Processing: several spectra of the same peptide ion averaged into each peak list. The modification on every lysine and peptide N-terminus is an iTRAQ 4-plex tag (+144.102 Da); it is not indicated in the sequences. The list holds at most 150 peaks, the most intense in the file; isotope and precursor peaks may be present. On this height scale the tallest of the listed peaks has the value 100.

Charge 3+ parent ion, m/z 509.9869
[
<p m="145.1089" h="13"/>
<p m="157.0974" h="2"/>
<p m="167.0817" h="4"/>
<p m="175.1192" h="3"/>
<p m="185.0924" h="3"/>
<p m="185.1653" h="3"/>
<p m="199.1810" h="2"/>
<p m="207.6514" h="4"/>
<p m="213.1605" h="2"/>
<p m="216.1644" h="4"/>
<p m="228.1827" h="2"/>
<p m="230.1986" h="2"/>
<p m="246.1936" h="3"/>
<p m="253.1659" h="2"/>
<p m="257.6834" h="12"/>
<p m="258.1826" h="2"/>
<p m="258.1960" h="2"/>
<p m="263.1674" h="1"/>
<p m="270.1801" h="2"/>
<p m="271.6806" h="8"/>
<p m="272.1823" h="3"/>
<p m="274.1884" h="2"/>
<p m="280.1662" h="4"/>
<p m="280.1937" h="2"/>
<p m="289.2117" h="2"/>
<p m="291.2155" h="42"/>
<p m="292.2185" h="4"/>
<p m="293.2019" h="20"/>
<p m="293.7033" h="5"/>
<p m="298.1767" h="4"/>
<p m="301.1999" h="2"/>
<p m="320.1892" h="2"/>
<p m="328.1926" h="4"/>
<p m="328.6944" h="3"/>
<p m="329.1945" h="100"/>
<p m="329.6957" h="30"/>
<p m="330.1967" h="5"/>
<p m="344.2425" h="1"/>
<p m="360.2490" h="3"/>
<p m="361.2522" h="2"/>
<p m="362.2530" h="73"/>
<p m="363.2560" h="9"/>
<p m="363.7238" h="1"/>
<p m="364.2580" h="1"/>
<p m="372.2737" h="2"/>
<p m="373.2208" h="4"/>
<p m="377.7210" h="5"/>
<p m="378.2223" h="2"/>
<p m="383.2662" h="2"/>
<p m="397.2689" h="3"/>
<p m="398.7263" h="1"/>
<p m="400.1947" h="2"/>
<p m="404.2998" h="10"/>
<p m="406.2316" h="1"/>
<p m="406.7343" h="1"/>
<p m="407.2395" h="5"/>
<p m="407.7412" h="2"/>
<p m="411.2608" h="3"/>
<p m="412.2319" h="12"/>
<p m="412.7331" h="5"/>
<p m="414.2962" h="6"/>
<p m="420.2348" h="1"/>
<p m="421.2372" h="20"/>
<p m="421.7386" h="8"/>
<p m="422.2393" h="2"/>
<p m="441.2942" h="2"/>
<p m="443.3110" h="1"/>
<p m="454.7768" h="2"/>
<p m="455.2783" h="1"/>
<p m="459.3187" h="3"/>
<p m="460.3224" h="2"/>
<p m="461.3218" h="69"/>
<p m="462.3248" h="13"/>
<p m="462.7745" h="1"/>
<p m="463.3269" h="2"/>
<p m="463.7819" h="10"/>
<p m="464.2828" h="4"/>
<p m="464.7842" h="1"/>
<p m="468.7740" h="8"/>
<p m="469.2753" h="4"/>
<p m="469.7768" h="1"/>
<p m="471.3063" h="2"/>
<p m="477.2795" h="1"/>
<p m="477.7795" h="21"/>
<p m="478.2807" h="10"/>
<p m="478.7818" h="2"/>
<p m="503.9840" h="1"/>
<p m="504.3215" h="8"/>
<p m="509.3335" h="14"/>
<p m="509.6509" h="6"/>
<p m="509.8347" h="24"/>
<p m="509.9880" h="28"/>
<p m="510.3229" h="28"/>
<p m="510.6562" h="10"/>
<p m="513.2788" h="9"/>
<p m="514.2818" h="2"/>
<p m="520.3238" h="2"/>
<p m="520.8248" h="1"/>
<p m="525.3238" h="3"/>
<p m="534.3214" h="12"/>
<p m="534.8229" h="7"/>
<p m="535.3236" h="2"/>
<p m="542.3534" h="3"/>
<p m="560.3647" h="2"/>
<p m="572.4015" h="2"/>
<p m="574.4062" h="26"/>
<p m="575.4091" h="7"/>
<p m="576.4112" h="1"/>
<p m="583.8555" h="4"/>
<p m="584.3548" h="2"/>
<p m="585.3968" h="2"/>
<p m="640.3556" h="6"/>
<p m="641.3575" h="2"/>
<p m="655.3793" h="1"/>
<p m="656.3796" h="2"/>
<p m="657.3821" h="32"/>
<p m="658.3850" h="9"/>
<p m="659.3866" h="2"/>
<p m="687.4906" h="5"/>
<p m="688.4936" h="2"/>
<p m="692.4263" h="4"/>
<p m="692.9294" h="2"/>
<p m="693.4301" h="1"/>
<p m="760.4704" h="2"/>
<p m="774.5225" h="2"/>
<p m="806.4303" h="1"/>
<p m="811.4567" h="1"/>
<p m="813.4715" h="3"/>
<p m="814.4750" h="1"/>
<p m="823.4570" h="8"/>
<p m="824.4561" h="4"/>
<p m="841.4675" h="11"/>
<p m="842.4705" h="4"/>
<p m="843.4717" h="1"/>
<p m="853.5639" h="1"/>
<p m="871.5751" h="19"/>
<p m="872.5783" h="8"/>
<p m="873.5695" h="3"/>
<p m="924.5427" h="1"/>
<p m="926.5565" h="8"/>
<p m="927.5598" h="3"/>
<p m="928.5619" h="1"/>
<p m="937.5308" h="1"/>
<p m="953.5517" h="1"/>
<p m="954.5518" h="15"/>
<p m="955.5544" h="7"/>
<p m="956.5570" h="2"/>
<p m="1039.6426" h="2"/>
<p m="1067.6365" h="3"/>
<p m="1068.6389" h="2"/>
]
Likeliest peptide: LRQDPSLIVAK
Posterior probability: 0.99
Modifications: only the fixed ones
Chemical formula: C63[13C]6H122N18[15N]2O18
Calculated mass: 1526.9388 Da
Share of listed intensity explained: 78%
Cleavages seen: 10 of 10
Residues whose order the peaks leave open: none
Peaks accounted for:
* 329.19 = b4++
* 362.25 = y2+
* 461.32 = y3+
* 291.22 = y1+
* 657.38 = b4+
* 329.70 = b4++ iso1
* 509.99 = prec+++
* 510.32 = PSLIV internal
* 574.41 = y4+
* 477.78 = b7++
* 421.24 = b6++
* 871.58 = y7+
* 954.55 = b7+
* 145.11 = tag ion
* 462.32 = y3+ iso1
* 412.23 = b6-H2O++
* 534.32 = b8++
* 841.47 = b6+
* 478.28 = b7++ iso1
* 363.26 = y2+ iso1
* 658.39 = b4+ iso1
* 421.74 = b6++ iso1
* 271.68 = b3++
* 872.58 = y7+ iso1
* 823.46 = b6-H2O+
* 926.56 = a7+
* 468.77 = b7-H2O++
* 534.82 = b8++ iso1
* 955.55 = b7+ iso1
* 575.41 = y4+ iso1
* 414.30 = b2+
* 640.36 = b4-NH3+
* 377.72 = b5++
* 687.49 = y5+
* 412.73 = b6-H2O++ iso1
* 330.20 = b4++ iso2
* 842.47 = b6+ iso1
* 292.22 = y1+ iso1
* 207.65 = b2++
* 824.46 = b6-H2O+ iso1
* 298.18 = PSL internal
* 167.08 = PS-H2O internal
* 583.86 = b9++
* 280.17 = PSL-H2O internal
* 469.28 = b7-H2O++ iso1
* 927.56 = a7+ iso1
* 525.32 = b3-NH3+
* 411.26 = PSLI internal
* 185.17 = IV-CO internal
* 873.57 = y7+ iso2
* 185.09 = PS internal
* 397.27 = b2-NH3+
* 813.47 = a6+
* 1067.64 = b8+
* 272.18 = b3++ iso1
* 542.35 = b3+
* 478.78 = b7++ iso2
* 157.10 = PS-CO internal
* 584.35 = b9++ iso1
* 774.52 = y6+
* 320.19 = b4-H2O++
* 230.20 = a1+
* 535.32 = b8++ iso2
* 400.19 = RQD internal
* 688.49 = y5+ iso1
* 641.36 = b4-NH3+ iso1
* 378.22 = b5++ iso1
* 258.20 = b1+
* 659.39 = b4+ iso2
* 213.16 = IV internal
* 956.56 = b7+ iso2
* 463.33 = y3+ iso2
* 274.19 = y1-NH3+
* 1068.64 = b8+ iso1
* 1039.64 = a8+
* 422.24 = b6++ iso2
* 503.98 = prec-H2O+++
* 443.31 = y3-H2O+
* 344.24 = y2-H2O+
* 814.48 = a6+ iso1
* 576.41 = y4+ iso2
* 364.26 = y2+ iso2
* 263.17 = b3-NH3++
* 937.53 = b7-NH3+
* 853.56 = y7-H2O+
* 843.47 = b6+ iso2
* 928.56 = a7+ iso2
* 469.78 = b7-H2O++ iso2

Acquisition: The sample was sourced from Plasmodium falciparum. Spectra were acquired by HCD fragmentation.